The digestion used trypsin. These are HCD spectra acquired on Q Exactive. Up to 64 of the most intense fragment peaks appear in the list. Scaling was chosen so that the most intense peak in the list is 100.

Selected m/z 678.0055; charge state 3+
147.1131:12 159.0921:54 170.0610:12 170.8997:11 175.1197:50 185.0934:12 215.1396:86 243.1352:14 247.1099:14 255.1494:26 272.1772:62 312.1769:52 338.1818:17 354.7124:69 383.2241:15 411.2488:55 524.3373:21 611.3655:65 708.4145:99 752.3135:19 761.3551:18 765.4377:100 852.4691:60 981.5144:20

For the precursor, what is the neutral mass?
Evaluating 3 × (m/z − 1.00728) gives 2030.995 Da.

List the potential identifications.
WISKEEYDESGPSIVHR (firm)

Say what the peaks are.
765.44 -> y7, 708.41 -> y6, 354.71 -> y6²⁺, 611.37 -> y5, 272.18 -> a2, 852.47 -> y8, 411.25 -> y3, 159.09 -> W immonium, 312.18 -> y2, 175.12 -> y1, 524.34 -> y4, 981.51 -> y9, 383.22 -> y7²⁺, 185.09 -> internal PS